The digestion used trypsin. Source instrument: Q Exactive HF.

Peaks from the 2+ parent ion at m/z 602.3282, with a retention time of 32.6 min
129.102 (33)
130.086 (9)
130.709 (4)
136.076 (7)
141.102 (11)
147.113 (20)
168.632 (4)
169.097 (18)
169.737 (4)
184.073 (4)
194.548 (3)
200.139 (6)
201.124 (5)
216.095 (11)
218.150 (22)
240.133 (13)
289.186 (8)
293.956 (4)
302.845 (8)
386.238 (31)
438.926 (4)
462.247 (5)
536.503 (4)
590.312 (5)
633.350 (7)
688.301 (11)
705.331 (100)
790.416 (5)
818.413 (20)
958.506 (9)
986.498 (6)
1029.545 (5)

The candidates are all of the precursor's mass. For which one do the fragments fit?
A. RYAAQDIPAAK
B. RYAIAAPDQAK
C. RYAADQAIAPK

Which one? A, RYAAQDIPAAK. Matched ions (b and y): 9 for A, 3 for B and 3 for C.

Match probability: 99%
Peak assignments: y1 147.113; y2 218.150; y3 289.186; y4 386.238; b4 462.247; b5 590.312; b6 705.331; b7 818.413; b9 986.498; y1-H2O 129.102; y1-NH3 130.086; y2-H2O 200.139; y2-NH3 201.124; y10-H2O 1029.545; b6-NH3 688.301; a7 790.416; a9 958.506; PA-CO internal 141.102; PA internal 169.097; PAA internal 240.133; Imm-Y 136.076